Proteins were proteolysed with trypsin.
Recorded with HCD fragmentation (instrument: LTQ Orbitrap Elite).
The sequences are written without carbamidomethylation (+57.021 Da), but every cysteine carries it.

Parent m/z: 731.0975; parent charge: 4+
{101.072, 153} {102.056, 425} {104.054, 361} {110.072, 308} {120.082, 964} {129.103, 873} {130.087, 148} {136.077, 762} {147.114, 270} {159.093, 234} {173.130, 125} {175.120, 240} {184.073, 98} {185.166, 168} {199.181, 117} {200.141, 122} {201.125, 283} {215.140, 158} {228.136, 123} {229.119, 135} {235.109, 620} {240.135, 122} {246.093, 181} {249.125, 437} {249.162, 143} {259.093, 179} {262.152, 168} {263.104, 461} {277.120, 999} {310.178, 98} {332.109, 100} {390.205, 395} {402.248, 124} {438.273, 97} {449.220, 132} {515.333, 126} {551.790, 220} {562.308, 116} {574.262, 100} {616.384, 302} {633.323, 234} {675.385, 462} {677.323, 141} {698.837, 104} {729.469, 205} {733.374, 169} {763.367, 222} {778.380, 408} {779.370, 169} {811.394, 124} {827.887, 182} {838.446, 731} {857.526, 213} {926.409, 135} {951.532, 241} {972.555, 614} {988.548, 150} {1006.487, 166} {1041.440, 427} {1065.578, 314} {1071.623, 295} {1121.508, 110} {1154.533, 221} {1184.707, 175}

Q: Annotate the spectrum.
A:
| m/z | ion |
|---|---|
| 147.114 | y1 +K |
| 310.178 | y2 +Y |
| 438.273 | y3 +K |
| 811.394 | y6 +DEE |
| 926.409 | y7 +D |
| 1041.440 | y8 +D |
| 1154.533 | y9 +L |
| 551.790 | b10++ |
| 633.323 | b11++ +Y |
| 698.837 | b12++ +M |
| 763.367 | b13++ +E |
| 827.887 | b14++ +E |
| 129.103 | y1-H2O |
| 130.087 | y1-NH3 |
| 102.056 | Imm-E |
| 104.054 | Imm-M |
| 110.072 | Imm-H |
| 120.082 | Imm-F |
| 136.077 | Imm-Y |

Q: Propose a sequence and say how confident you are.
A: KYIFGGHVAEYMEELLDDDEEKYK
Confidence in the match: 99%
Probable co-eluting peptide: FELVDQLTLGGLR (2+, m/z 730.91): y1 175.120, b2 277.120, b3 390.205, y4 402.248, y5 515.333, y6 616.384, y7 729.469, y8 857.526, y9 972.555, y10 1071.623, y11 1184.707